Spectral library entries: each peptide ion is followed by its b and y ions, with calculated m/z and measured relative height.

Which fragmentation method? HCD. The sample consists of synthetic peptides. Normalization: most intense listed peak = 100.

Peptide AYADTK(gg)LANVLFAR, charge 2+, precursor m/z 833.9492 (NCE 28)
Mz 175.119 y 9 assignment y1
Mz 235.108 y 27 assignment b2
Mz 246.156 y 16 assignment y2
Mz 306.145 y 10 assignment b3
Mz 393.224 y 32 assignment y3
Mz 421.172 y 8 assignment b4
Mz 506.309 y 34 assignment y4
Mz 522.219 y 10 assignment b5
Mz 573.343 y 10 assignment y9++
Mz 605.377 y 13 assignment y5
Mz 623.867 y 30 assignment y10++
Mz 681.380 y 16 assignment y11++
Mz 716.899 y 37 assignment y12++
Mz 719.420 y 42 assignment y6
Mz 764.357 y 19 assignment b6
Mz 790.457 y 100 assignment y7
Mz 798.431 y 11 assignment y13++
Mz 877.441 y 20 assignment b7
Mz 903.541 y 100 assignment y8
Mz 948.479 y 8 assignment b8
Mz 1062.521 y 5 assignment b9
Mz 1145.679 y 35 assignment y9
Mz 1161.590 y 8 assignment b10
Mz 1246.727 y 23 assignment y10
Mz 1274.674 y 9 assignment b11
Mz 1361.754 y 19 assignment y11
Mz 1421.742 y 4 assignment b12
Mz 1432.791 y 14 assignment y12
Mz 1492.779 y 2 assignment b13

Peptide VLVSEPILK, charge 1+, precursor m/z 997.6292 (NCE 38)
Mz 147.113 y 20 assignment y1
Mz 213.160 y 100 assignment b2
Mz 260.197 y 73 assignment y2
Mz 312.228 y 15 assignment b3
Mz 373.281 y 10 assignment y3
Mz 399.260 y 4 assignment b4
Mz 470.334 y 74 assignment y4
Mz 528.303 y 4 assignment b5
Mz 599.376 y 2 assignment y5
Mz 625.356 y 3 assignment b6
Mz 686.408 y 5 assignment y6
Mz 785.477 y 2 assignment y7

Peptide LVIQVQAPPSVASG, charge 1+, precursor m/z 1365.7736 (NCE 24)
Mz 454.302 y 1 assignment b4
Mz 553.371 y 3 assignment b5
Mz 614.314 y 100 assignment y7
Mz 681.429 y 4 assignment b6
Mz 685.352 y 15 assignment y8
Mz 752.466 y 27 assignment b7
Mz 813.410 y 6 assignment y9
Mz 849.519 y 3 assignment b8
Mz 912.479 y 3 assignment y10
Mz 1033.604 y 2 assignment b10
Mz 1040.537 y 2 assignment y11
Mz 1132.672 y 10 assignment b11
Mz 1153.621 y 1 assignment y12
Mz 1203.710 y 5 assignment b12
Mz 1290.742 y 2 assignment b13

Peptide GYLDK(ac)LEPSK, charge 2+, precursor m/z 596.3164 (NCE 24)
Mz 147.113 y 6 assignment y1
Mz 221.092 y 53 assignment b2
Mz 234.145 y 5 assignment y2
Mz 331.198 y 99 assignment y3
Mz 334.176 y 19 assignment b3
Mz 372.219 y 2 assignment y6++
Mz 429.732 y 5 assignment y7++
Mz 449.203 y 6 assignment b4
Mz 460.240 y 37 assignment y4
Mz 486.274 y 93 assignment y8++
Mz 567.806 y 7 assignment y9++
Mz 573.324 y 31 assignment y5
Mz 619.309 y 14 assignment b5
Mz 732.393 y 16 assignment b6
Mz 743.430 y 27 assignment y6
Mz 858.457 y 100 assignment y7
Mz 861.435 y 29 assignment b7
Mz 958.488 y 1 assignment b8
Mz 971.541 y 66 assignment y8
Mz 1045.520 y 2 assignment b9

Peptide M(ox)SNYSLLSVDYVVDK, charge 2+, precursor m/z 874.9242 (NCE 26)
Mz 147.113 y 6 assignment y1
Mz 235.075 y 56 assignment b2
Mz 262.140 y 23 assignment y2
Mz 349.118 y 36 assignment b3
Mz 361.208 y 28 assignment y3
Mz 460.277 y 14 assignment y4
Mz 512.181 y 42 assignment b4
Mz 599.213 y 11 assignment b5
Mz 623.340 y 21 assignment y5
Mz 712.297 y 12 assignment b6
Mz 738.367 y 29 assignment y6
Mz 825.381 y 13 assignment b7
Mz 837.435 y 21 assignment y7
Mz 912.413 y 3 assignment b8
Mz 924.467 y 100 assignment y8
Mz 1037.551 y 78 assignment y9
Mz 1126.509 y 4 assignment b10
Mz 1150.635 y 39 assignment y10
Mz 1237.667 y 72 assignment y11
Mz 1289.572 y 1 assignment b11
Mz 1388.640 y 2 assignment b12
Mz 1400.731 y 28 assignment y12
Mz 1514.774 y 12 assignment y13
Mz 1601.806 y 4 assignment y14

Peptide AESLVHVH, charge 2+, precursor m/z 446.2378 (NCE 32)
Mz 156.077 y 74 assignment y1
Mz 201.087 y 100 assignment b2
Mz 255.145 y 63 assignment y2
Mz 288.119 y 33 assignment b3
Mz 302.682 y 7 assignment y5++
Mz 346.198 y 24 assignment y6++
Mz 392.204 y 87 assignment y3
Mz 491.272 y 65 assignment y4
Mz 604.357 y 29 assignment y5
Mz 691.389 y 79 assignment y6

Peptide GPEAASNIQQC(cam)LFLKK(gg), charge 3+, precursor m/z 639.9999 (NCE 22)
Mz 155.081 y 32 assignment b2
Mz 261.156 y 24 assignment y1
Mz 284.124 y 46 assignment b3
Mz 325.205 y 6 assignment y4++
Mz 355.161 y 34 assignment b4
Mz 389.251 y 36 assignment y2
Mz 426.198 y 57 assignment b5
Mz 461.763 y 13 assignment y6++
Mz 502.335 y 44 assignment y3
Mz 513.230 y 11 assignment b6
Mz 525.792 y 24 assignment y7++
Mz 589.821 y 35 assignment y8++
Mz 627.273 y 25 assignment b7
Mz 646.363 y 13 assignment y9++
Mz 649.403 y 91 assignment y4
Mz 703.385 y 18 assignment y10++
Mz 740.357 y 25 assignment b8
Mz 746.901 y 64 assignment y11++
Mz 762.487 y 51 assignment y5
Mz 782.419 y 91 assignment y12++
Mz 817.938 y 100 assignment y13++
Mz 868.416 y 26 assignment b9
Mz 882.459 y 67 assignment y14++
Mz 922.518 y 56 assignment y6
Mz 996.474 y 17 assignment b10
Mz 1050.576 y 38 assignment y7
Mz 1156.505 y 13 assignment b11
Mz 1178.635 y 9 assignment y8
Mz 1269.589 y 8 assignment b12

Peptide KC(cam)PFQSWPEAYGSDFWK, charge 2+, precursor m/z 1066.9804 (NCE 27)
Mz 147.113 y 9 assignment y1
Mz 289.133 y 40 assignment b2
Mz 333.192 y 18 assignment y2
Mz 480.261 y 15 assignment y3
Mz 739.341 y 19 assignment y6
Mz 902.404 y 11 assignment y7
Mz 922.918 y 26 assignment y15++
Mz 934.424 y 29 assignment b7
Mz 973.441 y 12 assignment y8
Mz 1002.933 y 29 assignment y16++
Mz 1199.537 y 100 assignment y10
Mz 1231.556 y 14 assignment b10
Mz 1385.616 y 24 assignment y11
Mz 1394.620 y 12 assignment b11
Mz 1472.648 y 22 assignment y12
Mz 1600.707 y 8 assignment y13
Mz 1653.700 y 12 assignment b14
Mz 1844.828 y 44 assignment y15

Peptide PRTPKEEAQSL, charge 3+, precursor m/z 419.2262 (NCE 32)
Mz 132.102 y 100 assignment y1
Mz 219.134 y 83 assignment y2
Mz 254.161 y 34 assignment b2
Mz 290.682 y 12 assignment b5++
Mz 355.209 y 43 assignment b3
Mz 419.725 y 46 assignment b7++
Mz 452.262 y 4 assignment b4
Mz 455.243 y 93 assignment b8++
Mz 501.759 y 20 assignment y9++
Mz 519.272 y 30 assignment b9++
Mz 562.788 y 23 assignment b10++
Mz 580.357 y 20 assignment b5
Mz 709.399 y 14 assignment b6
Mz 838.442 y 18 assignment b7
Mz 909.479 y 9 assignment b8

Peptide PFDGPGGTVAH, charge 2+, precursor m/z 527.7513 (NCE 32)
Mz 156.077 y 100 assignment y1
Mz 227.114 y 38 assignment y2
Mz 245.128 y 37 assignment b2
Mz 326.182 y 10 assignment y3
Mz 348.177 y 4 assignment y8++
Mz 360.155 y 35 assignment b3
Mz 417.177 y 14 assignment b4
Mz 427.230 y 4 assignment y4
Mz 484.251 y 12 assignment y5
Mz 541.273 y 13 assignment y6
Mz 638.326 y 26 assignment y7
Mz 695.347 y 34 assignment y8
Mz 729.320 y 3 assignment b8
Mz 810.374 y 41 assignment y9
Mz 828.389 y 3 assignment b9
Mz 957.442 y 6 assignment y10

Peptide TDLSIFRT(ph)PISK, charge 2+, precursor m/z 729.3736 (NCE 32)
Mz 147.113 y 42 assignment y1
Mz 217.082 y 43 assignment b2
Mz 234.145 y 100 assignment y2
Mz 330.166 y 18 assignment b3
Mz 417.198 y 29 assignment b4
Mz 444.282 y 77 assignment y4
Mz 621.336 y 53 assignment y10++
Mz 833.452 y 17 assignment b7
Mz 928.465 y 15 assignment y7
Mz 1041.549 y 14 assignment y8
Mz 1128.581 y 26 assignment y9
Mz 1224.602 y 23 assignment b10

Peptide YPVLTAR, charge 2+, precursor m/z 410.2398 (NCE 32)
Mz 175.119 y 15 assignment y1
Mz 246.156 y 4 assignment y2
Mz 261.123 y 12 assignment b2
Mz 328.708 y 48 assignment y6++
Mz 347.204 y 23 assignment y3
Mz 360.192 y 2 assignment b3
Mz 460.288 y 100 assignment y4
Mz 559.356 y 80 assignment y5
Mz 656.409 y 42 assignment y6

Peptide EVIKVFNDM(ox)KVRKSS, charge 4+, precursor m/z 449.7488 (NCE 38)
Mz 106.050 y 19 assignment y1
Mz 193.082 y 22 assignment y2
Mz 229.118 y 11 assignment b2
Mz 284.497 y 6 assignment y7+++
Mz 288.677 y 9 assignment y5++
Mz 321.177 y 26 assignment y3
Mz 322.839 y 1 assignment y8+++
Mz 352.724 y 25 assignment y6++
Mz 409.877 y 1 assignment y10+++
Mz 426.242 y 72 assignment y7++
Mz 473.256 y 3 assignment b8++
Mz 477.278 y 75 assignment y4
Mz 483.755 y 43 assignment y8++
Mz 485.598 y 15 assignment y12+++
Mz 540.777 y 57 assignment y9++
Mz 546.773 y 3 assignment b9++
Mz 564.315 y 3 assignment b14+++
Mz 576.346 y 100 assignment y5
Mz 614.311 y 68 assignment y10++
Mz 663.845 y 52 assignment y11++
Mz 704.441 y 46 assignment y6
Mz 727.893 y 20 assignment y12++
Mz 784.435 y 2 assignment y13++
Mz 851.477 y 12 assignment y7
Mz 966.504 y 9 assignment y8
Mz 1080.547 y 9 assignment y9
Mz 1227.615 y 5 assignment y10

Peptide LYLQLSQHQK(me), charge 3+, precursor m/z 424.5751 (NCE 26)
Mz 161.128 y 6 assignment y1
Mz 277.155 y 32 assignment b2
Mz 289.187 y 10 assignment y2
Mz 321.172 y 4 assignment y5++
Mz 377.714 y 13 assignment y6++
Mz 390.239 y 2 assignment b3
Mz 426.246 y 13 assignment y3
Mz 441.743 y 27 assignment y7++
Mz 498.285 y 100 assignment y8++
Mz 518.297 y 2 assignment b4
Mz 554.305 y 10 assignment y4
Mz 579.817 y 55 assignment y9++
Mz 641.337 y 54 assignment y5
Mz 754.421 y 79 assignment y6
Mz 882.479 y 19 assignment y7
Mz 995.563 y 2 assignment y8